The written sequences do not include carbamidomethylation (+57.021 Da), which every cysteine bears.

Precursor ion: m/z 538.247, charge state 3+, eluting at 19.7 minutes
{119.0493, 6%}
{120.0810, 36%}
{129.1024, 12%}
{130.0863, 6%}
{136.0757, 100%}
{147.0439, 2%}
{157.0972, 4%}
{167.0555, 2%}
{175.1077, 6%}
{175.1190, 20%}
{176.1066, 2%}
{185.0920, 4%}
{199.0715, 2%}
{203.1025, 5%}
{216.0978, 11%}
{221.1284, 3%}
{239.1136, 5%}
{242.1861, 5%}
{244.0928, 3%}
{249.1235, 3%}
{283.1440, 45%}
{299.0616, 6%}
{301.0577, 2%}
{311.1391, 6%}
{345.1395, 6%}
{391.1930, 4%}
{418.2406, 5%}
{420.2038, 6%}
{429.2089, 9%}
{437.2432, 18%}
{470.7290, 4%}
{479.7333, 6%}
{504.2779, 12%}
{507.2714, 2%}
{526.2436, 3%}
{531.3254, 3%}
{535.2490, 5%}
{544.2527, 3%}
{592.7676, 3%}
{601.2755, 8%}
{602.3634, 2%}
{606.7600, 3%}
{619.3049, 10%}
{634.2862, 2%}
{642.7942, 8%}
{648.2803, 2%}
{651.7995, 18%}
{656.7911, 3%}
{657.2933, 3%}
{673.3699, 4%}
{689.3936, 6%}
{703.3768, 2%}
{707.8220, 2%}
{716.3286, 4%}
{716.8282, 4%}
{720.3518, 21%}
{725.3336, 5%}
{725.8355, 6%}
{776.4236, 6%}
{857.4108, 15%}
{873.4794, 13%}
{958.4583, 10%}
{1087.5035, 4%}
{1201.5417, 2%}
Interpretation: YFTNETHTDLTDR
Estimated confidence: 0.99
Lower-ranked matches: -
PTMs: none | Calculated monoisotopic mass: 1611.7165 Da | Share of listed intensity explained: 74% | Source protein: Iron-containing alcohol dehydrogenase (Cthe_0101, A3DBL3) | Location: 203-215 | Order not fixed by the main ion series: T11-D12
Marked peaks:
120.08 → immonium F
136.08 → immonium Y
175.12 → y1
216.10 → int. TN
221.13 → int. FT-CO
239.11 → int. TH
244.09 → int. NE
249.12 → int. FT
283.14 → a2
311.14 → b2
345.14 → int. TNE
391.19 → y3
420.20 → y7-H2O^2
429.21 → y7^2
470.73 → y8-H2O^2
479.73 → y8^2
504.28 → y4
535.25 → y9-H2O^2
544.25 → y9^2
592.77 → y10-NH3^2
601.28 → y10^2
619.30 → y5
642.79 → y11-H2O^2
651.80 → y11^2
716.33 → y12-H2O^2
716.83 → y12-H2O^2+i
720.35 → y6
725.33 → y12^2
725.84 → y12^2+i
857.41 → y7
958.46 → y8
1087.50 → y9
1201.54 → y10
Likely interfering peptide: TTPSSALGSVR (2+), giving b2 203.10, y4 418.24, y5 531.33, y6 602.36, y7 689.39, y8 776.42, y9 873.48

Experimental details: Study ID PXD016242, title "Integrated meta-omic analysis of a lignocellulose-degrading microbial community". The sample: organism: SEM1b microbial consortium (Ruminiclostridium thermocellum, Coprothermobacter proteolyticus, Methanothermobacter thermautotrophicus and others); material: cells from culture; medium: spruce cellulose medium; time: 23 h. The proteins had been digested by trypsin. Spectra were recorded on Q Exactive using HCD fragmentation.